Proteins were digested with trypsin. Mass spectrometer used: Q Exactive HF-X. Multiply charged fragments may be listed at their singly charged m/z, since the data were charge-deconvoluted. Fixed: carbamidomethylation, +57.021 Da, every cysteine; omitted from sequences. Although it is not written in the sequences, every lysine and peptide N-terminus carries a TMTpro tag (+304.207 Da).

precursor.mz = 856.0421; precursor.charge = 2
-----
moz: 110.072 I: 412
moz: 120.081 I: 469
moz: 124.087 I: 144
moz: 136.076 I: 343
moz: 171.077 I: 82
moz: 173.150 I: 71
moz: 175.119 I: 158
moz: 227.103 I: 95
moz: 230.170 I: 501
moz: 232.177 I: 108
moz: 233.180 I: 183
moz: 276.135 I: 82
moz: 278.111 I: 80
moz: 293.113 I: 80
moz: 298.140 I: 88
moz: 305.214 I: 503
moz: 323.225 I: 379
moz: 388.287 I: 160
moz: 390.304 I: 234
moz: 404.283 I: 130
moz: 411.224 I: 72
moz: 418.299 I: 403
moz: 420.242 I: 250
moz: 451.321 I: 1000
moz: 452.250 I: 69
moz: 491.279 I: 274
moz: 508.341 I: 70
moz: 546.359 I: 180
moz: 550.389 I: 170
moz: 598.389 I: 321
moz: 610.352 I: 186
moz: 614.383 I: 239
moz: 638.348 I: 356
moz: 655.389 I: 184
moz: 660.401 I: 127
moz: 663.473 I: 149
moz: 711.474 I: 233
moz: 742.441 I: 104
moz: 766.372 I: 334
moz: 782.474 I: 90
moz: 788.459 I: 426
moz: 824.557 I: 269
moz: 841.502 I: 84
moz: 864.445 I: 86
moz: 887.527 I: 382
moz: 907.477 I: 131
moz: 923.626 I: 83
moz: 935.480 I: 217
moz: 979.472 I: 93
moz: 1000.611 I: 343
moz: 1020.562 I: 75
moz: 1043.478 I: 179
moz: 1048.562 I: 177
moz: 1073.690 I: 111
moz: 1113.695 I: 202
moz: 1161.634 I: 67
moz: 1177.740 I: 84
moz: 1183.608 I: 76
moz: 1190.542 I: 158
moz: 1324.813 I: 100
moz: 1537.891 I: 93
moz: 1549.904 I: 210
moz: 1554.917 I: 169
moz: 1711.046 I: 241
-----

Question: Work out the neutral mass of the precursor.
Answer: Result 1710.070 Da; calc: (m/z − 1.00728) × 2.

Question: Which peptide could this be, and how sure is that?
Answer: LQNQVLLFK 99%

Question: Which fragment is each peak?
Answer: 451.321: y1, 598.389: y2, 711.474: y3, 824.557: y4, 923.626: y5, 418.299: b1, 546.359: b2, 660.401: b3, 788.459: b4, 887.527: b5, 1000.611: b6, 1113.695: b7, 390.304: a1, 120.081: imm F, 305.214: intact tag

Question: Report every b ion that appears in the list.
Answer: b1, b2, b3, b4, b5, b6 and b7.